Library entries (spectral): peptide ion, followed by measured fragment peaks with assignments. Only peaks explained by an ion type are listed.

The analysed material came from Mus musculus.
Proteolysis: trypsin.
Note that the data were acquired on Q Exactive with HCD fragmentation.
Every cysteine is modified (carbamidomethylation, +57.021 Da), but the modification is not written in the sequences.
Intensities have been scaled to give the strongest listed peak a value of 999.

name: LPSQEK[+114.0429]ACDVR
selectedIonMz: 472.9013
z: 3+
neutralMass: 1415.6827
m/z & norm. int. & Annotation \\
101.07 & 75 & imm(Q) \\
157.10 & 58 & internal-PS-CO \\
175.12 & 199 & y1 \\
183.15 & 110 & a2 \\
185.09 & 106 & internal-PS \\
211.14 & 99 & b2 \\
216.10 & 77 & internal-SQ \\
274.19 & 999 & y2 \\
313.15 & 51 & internal-PSQ \\
345.14 & 52 & internal-SQE \\
389.21 & 159 & y3 \\
431.71 & 55 & y6²⁺ \\
435.21 & 127 & y10³⁺ \\
442.19 & 103 & internal-PSQE \\
549.24 & 440 & y4 \\
603.78 & 136 & y9²⁺ \\
620.28 & 383 & y5 \\
652.31 & 385 & y10²⁺ \\
862.42 & 116 & y6 \\
991.46 & 132 & y7 \\
Certainty: secure